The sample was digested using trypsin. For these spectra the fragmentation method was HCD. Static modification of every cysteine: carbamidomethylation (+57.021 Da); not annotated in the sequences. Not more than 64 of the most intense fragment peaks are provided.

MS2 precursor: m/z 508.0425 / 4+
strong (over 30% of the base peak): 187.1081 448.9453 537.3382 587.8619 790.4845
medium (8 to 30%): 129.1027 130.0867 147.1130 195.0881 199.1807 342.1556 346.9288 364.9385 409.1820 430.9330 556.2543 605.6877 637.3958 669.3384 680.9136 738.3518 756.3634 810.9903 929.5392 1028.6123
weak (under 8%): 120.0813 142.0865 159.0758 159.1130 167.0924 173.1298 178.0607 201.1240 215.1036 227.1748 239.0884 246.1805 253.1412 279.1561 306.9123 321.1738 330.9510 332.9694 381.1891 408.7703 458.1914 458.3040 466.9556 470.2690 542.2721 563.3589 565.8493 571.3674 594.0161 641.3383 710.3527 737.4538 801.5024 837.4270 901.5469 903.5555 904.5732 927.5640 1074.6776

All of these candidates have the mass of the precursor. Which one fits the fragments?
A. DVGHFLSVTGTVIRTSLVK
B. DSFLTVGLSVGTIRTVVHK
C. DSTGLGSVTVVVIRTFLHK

Candidate A, DVGHFLSVTGTVIRTSLVK.

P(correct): 99%
Peak labels: F immonium 120.0813, y1-H2O 129.1027, y1-NH3 130.0867, y1 147.1130, internal-TG 159.0758, internal-GH-CO 167.0924, internal-LS-CO 173.1298, a2 187.1081, internal-GH 195.0881, internal-LS 201.1240, b2 215.1036, y2 246.1805, internal-GHF 342.1556, a4 381.1891, y7(2+) 408.7703, b4 409.1820, y8(2+) 458.3040, y10(2+) 537.3382, b5 556.2543, y11(2+) 587.8619, y17(3+) 605.6877, y12(2+) 637.3958, a6 641.3383, b6 669.3384, y13(2+) 680.9136, y14(2+) 737.4538, b7-H2O 738.3518, b7 756.3634, y15(2+) 810.9903, b8-H2O 837.4270